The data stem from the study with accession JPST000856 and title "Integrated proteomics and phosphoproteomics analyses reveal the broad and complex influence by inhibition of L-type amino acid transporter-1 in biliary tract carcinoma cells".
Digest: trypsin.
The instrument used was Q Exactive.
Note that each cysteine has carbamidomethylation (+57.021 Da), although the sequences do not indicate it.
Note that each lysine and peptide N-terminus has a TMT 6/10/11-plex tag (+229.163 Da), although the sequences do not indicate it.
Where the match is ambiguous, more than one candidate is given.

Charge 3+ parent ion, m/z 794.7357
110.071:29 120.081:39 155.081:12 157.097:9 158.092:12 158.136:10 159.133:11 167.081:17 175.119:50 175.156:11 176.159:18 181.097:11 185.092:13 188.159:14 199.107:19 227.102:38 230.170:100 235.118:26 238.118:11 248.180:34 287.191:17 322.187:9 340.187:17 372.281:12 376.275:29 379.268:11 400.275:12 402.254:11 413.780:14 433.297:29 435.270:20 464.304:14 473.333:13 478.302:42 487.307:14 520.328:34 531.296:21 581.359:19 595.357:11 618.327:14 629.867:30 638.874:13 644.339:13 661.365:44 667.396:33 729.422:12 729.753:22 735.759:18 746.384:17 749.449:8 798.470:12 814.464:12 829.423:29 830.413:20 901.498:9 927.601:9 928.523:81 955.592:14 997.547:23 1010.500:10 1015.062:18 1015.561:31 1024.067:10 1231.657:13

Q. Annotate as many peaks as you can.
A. y1 +R 175.119 | y2 +F 322.187 | y3 +I 435.270 | y5 +PE 661.365 | y8 +PGI 928.523 | b1 +G 287.191 | b2 +I 400.275 | b3++ +K 379.268 | b7++ 644.339 | y1-NH3 158.092 | y9-H3PO4 997.547 | y11-H3PO4 1231.657 | b4-H3PO4++ 413.780 | b5-H3PO4 955.592 | b5-H3PO4++ 478.302 | b7-H3PO4++ 595.357 | a2 372.281 | int. IPE 340.187 | H immonium 110.071 | F immonium 120.081 | cleaved tag 230.170

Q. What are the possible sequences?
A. GIKS(ph)EPHS(ph)PGIPEIFR, 0.99

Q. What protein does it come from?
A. Zinc finger protein 280C (ZNF280C, Q8ND82), residues 73 to 88.

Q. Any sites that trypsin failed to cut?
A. Yes: after K3 (1 in all).

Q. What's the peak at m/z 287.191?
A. m/z 287.191 is labelled b1, which refers to the first residue (G), charge 1+.

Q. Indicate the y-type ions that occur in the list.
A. y1, y2, y3, y5 and y8.